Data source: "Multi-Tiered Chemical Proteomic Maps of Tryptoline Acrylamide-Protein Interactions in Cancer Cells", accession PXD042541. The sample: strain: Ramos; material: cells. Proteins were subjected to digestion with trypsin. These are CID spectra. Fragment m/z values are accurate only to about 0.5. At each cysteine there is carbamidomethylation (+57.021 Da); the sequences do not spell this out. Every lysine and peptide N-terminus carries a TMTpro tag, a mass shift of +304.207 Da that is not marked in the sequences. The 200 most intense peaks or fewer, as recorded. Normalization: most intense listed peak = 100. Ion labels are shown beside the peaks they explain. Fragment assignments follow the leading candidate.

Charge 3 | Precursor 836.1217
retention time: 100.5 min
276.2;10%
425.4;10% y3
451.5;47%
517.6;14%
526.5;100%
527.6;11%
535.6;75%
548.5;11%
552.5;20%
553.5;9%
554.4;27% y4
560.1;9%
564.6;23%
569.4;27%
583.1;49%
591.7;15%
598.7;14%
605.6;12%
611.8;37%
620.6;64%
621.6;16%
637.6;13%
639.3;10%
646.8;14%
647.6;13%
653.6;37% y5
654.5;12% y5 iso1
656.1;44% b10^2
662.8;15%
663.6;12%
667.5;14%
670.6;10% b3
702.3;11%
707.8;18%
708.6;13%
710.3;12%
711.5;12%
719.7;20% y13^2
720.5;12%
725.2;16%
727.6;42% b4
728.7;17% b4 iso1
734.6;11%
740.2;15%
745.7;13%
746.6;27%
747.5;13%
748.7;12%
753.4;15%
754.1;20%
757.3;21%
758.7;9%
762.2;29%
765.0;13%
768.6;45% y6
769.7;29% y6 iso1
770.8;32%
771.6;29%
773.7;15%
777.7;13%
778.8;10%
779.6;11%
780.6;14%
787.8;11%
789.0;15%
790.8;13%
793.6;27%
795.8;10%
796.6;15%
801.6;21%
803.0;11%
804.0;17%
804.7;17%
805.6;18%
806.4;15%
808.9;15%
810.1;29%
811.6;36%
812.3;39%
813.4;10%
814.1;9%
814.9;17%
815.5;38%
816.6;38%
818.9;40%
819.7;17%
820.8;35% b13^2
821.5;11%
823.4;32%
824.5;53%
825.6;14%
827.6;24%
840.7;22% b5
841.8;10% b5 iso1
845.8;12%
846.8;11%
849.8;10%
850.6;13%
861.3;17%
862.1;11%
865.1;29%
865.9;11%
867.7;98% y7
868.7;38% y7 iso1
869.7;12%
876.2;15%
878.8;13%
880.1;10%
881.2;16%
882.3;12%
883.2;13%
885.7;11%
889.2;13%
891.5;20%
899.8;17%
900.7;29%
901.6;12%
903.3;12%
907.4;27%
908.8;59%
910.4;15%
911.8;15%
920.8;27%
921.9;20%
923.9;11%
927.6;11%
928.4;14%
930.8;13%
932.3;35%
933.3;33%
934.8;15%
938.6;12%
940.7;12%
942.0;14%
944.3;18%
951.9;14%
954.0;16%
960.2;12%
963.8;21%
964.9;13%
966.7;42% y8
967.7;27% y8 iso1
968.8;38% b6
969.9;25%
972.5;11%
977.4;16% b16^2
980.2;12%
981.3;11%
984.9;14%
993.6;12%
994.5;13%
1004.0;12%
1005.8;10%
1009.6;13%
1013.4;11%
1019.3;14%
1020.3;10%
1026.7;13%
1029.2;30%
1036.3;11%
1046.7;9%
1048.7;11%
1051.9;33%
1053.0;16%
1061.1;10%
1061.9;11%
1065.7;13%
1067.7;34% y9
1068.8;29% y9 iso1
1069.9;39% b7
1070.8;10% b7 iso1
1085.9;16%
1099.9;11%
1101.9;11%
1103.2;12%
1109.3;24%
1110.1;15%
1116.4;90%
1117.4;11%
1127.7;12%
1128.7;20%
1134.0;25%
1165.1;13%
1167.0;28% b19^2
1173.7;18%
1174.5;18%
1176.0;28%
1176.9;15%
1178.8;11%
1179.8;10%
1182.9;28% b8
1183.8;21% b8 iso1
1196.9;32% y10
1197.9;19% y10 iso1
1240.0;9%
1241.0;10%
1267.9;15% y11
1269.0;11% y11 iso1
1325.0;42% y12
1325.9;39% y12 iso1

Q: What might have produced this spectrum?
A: TYTGLQTLGAETVVDVELHR
Chance of being right: 99%

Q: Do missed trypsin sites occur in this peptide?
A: Zero missed sites.